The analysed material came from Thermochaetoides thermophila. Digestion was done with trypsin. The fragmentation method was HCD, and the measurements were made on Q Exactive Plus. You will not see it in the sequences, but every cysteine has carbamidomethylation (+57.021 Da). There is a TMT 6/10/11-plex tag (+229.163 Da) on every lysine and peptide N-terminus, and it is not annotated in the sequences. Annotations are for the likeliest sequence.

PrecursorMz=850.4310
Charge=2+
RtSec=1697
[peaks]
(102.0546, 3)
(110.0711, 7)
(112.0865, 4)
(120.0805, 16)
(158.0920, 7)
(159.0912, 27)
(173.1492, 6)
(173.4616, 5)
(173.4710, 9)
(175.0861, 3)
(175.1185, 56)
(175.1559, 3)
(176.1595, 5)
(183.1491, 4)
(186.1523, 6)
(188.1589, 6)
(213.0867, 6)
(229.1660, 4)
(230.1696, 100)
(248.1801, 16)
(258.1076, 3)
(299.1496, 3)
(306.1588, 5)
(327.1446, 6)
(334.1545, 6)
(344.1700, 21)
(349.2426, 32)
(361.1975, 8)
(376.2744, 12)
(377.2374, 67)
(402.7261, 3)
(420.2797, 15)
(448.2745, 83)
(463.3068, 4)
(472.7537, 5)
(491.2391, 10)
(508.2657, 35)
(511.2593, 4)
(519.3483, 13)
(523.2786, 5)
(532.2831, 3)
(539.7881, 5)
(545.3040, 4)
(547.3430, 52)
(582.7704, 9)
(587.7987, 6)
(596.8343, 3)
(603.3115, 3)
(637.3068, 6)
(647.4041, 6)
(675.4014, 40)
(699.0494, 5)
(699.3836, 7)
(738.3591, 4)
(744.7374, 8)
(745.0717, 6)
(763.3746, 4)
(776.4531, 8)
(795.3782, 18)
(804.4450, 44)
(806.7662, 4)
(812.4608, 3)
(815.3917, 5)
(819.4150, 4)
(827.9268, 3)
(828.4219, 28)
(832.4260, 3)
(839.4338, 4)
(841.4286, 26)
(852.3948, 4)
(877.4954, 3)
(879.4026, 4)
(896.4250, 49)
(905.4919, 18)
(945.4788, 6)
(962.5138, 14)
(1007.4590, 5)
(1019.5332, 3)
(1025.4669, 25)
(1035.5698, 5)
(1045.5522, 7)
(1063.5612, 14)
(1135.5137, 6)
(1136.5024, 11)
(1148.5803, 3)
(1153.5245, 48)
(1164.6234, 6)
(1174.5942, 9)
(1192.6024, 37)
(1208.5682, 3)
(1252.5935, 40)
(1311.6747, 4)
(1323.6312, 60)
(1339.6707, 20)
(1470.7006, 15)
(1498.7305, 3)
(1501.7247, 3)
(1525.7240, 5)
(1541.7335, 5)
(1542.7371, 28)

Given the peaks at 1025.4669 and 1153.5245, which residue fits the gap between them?
The spacing of 128.0576 matches glutamine (Q), whose residue mass is 128.0586.

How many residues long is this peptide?
A total of 12 residues.

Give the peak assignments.
230.1696 [intact tag]; 448.2745 [b2]; 377.2374 [b1]; 1323.6312 [y11]; 175.1185 [y1]; 547.3430 [b3]; 896.4250 [y7]; 1153.5245 [y9]; 804.4450 [b5]; 1252.5935 [y10]; 675.4014 [b4]; 1192.6024 [b9]; 508.2657 [y3]; 349.2426 [a1]; 159.0912 [imm W]; 841.4286 [prec-H2O^2]; 1025.4669 [y8]; 344.1700 [y2-NH3]; 1339.6707 [b10]; 905.4919 [b6]; 795.3782 [y6]; 120.0805 [imm F]; 420.2797 [a2]; 1063.5612 [b8]; 962.5138 [b7]; 519.3483 [a3]; 1136.5024 [y9-NH3]; 491.2391 [y3-NH3]; 1174.5942 [b9-H2O]; 361.1975 [y2]; 776.4531 [a5]; 158.0920 [y1-NH3]; 1045.5522 [b8-H2O]; 647.4041 [a4]; 945.4788 [b7-NH3]; 1135.5137 [y9-H2O]; 637.3068 [y4]; 334.1545 [internal FW]; 306.1588 [internal FW-CO]; 1035.5698 [a8]; 1007.4590 [y8-H2O]; 738.3591 [y5]; 879.4026 [y7-NH3]; 1311.6747 [a10]; 112.0865 [imm R-NH3]; 877.4954 [a6]; 258.1076 [internal QE]; 102.0546 [imm E]

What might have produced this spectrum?
#1 FAVQETGTEFWR [very strong]

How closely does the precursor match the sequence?
From the calculated m/z, 850.4357, an error of -5.5 ppm follows.

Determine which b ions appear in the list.
b1, b2, b3, b4, b5, b6, b7, b8, b9 and b10.